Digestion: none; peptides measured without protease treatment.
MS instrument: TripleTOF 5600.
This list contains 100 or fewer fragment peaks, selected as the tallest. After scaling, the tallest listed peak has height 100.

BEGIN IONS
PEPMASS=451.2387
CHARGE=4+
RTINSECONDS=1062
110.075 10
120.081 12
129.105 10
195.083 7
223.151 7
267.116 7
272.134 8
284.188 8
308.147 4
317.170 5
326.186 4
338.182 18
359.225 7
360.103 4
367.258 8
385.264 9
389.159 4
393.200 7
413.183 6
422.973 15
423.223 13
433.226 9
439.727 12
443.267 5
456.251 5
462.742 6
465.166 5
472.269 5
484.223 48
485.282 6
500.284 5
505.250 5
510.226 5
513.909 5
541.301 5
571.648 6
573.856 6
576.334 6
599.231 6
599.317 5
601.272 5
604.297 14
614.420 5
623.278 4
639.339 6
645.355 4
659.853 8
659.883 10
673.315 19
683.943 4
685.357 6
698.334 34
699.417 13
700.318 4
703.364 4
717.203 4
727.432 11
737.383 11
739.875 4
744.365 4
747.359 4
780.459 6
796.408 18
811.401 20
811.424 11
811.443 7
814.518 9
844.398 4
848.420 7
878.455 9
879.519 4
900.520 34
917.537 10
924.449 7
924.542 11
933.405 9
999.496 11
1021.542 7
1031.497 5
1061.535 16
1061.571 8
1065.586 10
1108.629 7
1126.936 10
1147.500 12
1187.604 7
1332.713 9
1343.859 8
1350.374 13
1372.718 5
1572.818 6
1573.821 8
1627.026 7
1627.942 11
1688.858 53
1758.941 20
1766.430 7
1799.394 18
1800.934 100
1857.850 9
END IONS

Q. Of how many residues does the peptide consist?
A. The peptide is 16 residues long.

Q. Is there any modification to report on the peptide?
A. Nope.

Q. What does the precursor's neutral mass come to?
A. By the relation M = (m/z − 1.00728) × 4, M is 1800.926 Da.

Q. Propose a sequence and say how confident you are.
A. IPNSELSHLIVDDRHG
Match probability: 0.99

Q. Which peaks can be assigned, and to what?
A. 338.18 is int. LSH; 439.73 is b(8)++; 462.74 is y(8)++; 484.22 is y(4); 599.23 is y(5); 659.85 is b(12)++; 698.33 is y(6); 796.41 is y(14)++; 811.40 is y(7); 878.46 is b(8); 1061.54 is y(9); 1372.72 is y(12)-H2O; 1572.82 is b(14)-NH3; 1573.82 is y(14)-H2O; 1688.86 is y(15)

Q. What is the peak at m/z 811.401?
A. The peak at m/z 811.401 is assigned to y(7), which represents the last 7 residues (IVDDRHG), charge 1+.

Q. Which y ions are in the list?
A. y4, y5, y6, y7, y8, y9, y14 and y15.

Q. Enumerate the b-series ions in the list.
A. b8 and b12.

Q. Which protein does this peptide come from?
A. Carbohydrate sulfotransferase 12 (CHST12, Q9NRB3), residues 149 to 164.